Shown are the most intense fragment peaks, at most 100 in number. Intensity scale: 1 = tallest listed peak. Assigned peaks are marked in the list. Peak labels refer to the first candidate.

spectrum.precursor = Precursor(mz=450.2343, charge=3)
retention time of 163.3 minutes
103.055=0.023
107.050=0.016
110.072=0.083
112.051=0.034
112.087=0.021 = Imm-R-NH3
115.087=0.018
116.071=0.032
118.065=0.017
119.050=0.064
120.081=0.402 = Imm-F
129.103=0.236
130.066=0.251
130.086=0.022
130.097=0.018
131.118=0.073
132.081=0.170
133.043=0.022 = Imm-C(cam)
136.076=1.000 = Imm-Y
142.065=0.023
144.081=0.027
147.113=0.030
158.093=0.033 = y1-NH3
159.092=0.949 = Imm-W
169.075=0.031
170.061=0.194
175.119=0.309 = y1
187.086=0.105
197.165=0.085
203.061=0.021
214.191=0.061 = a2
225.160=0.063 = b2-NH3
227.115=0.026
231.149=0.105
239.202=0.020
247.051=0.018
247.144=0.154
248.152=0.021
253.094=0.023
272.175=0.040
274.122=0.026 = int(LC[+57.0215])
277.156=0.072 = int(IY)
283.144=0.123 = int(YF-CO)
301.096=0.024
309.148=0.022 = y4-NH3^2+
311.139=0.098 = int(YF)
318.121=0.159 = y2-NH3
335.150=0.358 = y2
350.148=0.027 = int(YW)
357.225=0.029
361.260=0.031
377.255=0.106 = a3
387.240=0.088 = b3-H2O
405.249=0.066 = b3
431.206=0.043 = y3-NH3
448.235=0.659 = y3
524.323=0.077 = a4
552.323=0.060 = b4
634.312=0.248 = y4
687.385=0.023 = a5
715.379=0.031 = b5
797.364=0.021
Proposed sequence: KIYFYWLC[+57.0215]R [80%] / KIYFYWIC[+57.0215]R [15%]
These differ only by I and L, which have the same mass.
Neutral mass: 1347.681 Da

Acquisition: Biological source: Homo sapiens. The sample: material: peripheral blood mononuclear cells; treatment: untreated control; extract: cytoplasmic proteins; method: LC-MS/MS, Q Exactive. The protein sample was treated with trypsin for digestion. Frag. method: HCD.